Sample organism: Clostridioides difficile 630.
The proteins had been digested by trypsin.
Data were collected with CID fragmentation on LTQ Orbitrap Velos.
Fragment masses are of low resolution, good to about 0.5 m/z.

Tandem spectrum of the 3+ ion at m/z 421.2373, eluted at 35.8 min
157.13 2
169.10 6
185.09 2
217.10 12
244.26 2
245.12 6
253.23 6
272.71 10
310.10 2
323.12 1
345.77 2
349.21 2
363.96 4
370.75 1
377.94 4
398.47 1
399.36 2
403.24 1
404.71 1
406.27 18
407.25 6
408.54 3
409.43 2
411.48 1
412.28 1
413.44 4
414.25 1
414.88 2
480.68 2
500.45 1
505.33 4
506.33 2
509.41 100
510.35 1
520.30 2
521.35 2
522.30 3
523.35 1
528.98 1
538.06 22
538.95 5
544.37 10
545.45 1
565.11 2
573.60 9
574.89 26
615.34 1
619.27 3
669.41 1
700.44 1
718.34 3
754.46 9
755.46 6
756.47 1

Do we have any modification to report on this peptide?
No reportable modification.

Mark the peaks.
217.10 a2
245.12 b2
272.71 y5^2
310.10 b6^2
509.41 y10^2
522.30 b5
523.35 b5 M+1
544.37 y5
545.45 y5 M+1
574.89 y11^2
619.27 b6
718.34 b7

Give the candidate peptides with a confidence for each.
IMGYGPVPATKK
Confidence in the match: 99%
Alternative assignments: none in contention

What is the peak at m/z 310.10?
The signal at m/z 310.10 is annotated b6^2: the first 6 residues (IMGYGP), charge 2+.

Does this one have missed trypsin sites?
1 (after K11).

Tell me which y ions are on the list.
y5, y10 and y11.

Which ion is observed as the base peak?
At m/z 509.41 the ion is y10^2, which denotes the last 10 residues (GYGPVPATKK), charge 2+.